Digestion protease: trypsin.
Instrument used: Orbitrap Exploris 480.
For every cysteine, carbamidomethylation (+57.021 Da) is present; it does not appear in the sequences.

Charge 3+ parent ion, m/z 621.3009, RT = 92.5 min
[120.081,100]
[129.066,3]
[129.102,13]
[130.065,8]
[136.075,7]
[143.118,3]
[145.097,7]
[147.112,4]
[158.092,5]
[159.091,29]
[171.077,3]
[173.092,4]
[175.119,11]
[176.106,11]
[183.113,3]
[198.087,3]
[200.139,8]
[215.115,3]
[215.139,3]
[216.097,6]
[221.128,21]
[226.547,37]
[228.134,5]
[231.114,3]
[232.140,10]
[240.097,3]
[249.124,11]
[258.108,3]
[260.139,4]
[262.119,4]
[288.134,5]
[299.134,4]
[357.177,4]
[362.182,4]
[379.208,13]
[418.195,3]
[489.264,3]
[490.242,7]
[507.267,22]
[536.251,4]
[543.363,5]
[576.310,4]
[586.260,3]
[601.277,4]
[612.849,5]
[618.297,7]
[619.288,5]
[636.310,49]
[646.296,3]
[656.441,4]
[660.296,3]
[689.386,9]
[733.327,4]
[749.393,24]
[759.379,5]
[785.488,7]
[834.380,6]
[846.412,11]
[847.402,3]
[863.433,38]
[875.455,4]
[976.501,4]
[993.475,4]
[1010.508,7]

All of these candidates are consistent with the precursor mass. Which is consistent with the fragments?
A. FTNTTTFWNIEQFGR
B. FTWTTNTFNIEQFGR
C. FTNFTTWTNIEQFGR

B, namely FTWTTNTFNIEQFGR. Matches (b and y ions) = 8 for A, 10 for B and 8 for C.

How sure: confident
Fragment annotation:
- 175.12: y1
- 232.14: y2
- 379.21: y3
- 507.27: y4
- 636.31: y5
- 749.39: y6
- 863.43: y7
- 1010.51: y8
- 249.12: b2
- 536.25: b4
- 158.09: y1-17
- 215.12: y2-17
- 362.18: y3-17
- 490.24: y4-17
- 618.30: y5-18
- 846.41: y7-17
- 993.48: y8-17
- 231.11: b2-18
- 619.29: b5-18
- 733.33: b6-18
- 834.38: b7-18
- 221.13: a2
- 198.09: int(TN-18)
- 200.14: int(NI-28)
- 216.10: int(TN)
- 228.13: int(NI)
- 240.10: int(EQ-18)
- 258.11: int(EQ)
- 260.14: int(TW-28)
- 262.12: int(FN)
- 288.13: int(TW)
- 357.18: int(NIE)
- 418.20: int(TTNT)
- 120.08: imm. F
- 159.09: imm. W